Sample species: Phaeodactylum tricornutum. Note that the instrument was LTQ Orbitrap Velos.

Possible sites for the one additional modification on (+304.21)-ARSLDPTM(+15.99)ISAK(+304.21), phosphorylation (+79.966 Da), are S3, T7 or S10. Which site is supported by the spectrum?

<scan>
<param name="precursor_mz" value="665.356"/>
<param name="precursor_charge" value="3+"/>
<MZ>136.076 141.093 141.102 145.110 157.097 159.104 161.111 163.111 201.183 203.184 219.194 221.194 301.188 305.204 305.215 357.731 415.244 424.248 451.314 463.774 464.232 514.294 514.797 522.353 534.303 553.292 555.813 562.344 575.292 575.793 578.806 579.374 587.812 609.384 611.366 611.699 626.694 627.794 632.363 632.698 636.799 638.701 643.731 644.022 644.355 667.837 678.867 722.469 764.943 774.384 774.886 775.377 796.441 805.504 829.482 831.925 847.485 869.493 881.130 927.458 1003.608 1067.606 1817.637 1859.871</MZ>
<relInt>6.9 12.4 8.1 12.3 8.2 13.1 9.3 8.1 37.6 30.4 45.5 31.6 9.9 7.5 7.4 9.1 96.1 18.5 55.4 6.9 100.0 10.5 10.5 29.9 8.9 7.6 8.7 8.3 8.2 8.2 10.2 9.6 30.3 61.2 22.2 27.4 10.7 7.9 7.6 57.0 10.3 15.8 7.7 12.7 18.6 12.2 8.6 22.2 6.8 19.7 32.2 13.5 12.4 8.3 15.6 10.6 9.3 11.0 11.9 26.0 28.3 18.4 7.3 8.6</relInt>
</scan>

S3 is the modified position, so the peptide reads (+304.21)-ARS(+79.97)LDPTM(+15.99)ISAK(+304.21). Placement on S3 fits b5^2 at 464.232, b5 at 927.458 and y7 at 1067.606; placement on T7 does not. Supporting ion data: b5^2 at 464.232, y3 at 609.384 and b5 at 927.458. Fit: S3, not S10.

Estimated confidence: very strong, 99%
Ions assigned: 301.188 [b3-H3PO4^2], 305.215 [cleaved tag], 357.731 [b4-H3PO4^2], 415.244 [b5-H3PO4^2], 451.314 [y1], 463.774 [b6-H3PO4^2], 464.232 [b5^2], 514.294 [b7-H3PO4^2], 514.797 [b7-H3PO4^2 iso1], 522.353 [y2], 534.303 [y7^2], 587.812 [b8-H3PO4^2], 609.384 [y3], 627.794 [b8-H2O^2], 632.698 [parent-H3PO4^3], 636.799 [b8^2], 644.022 [parent-CH4SO^3], 644.355 [b9-H3PO4^2], 722.469 [y4], 805.504 [y5-CH4SO], 829.482 [b5-H3PO4], 869.493 [y5], 927.458 [b5], 1003.608 [y7-CH4SO], 1067.606 [y7]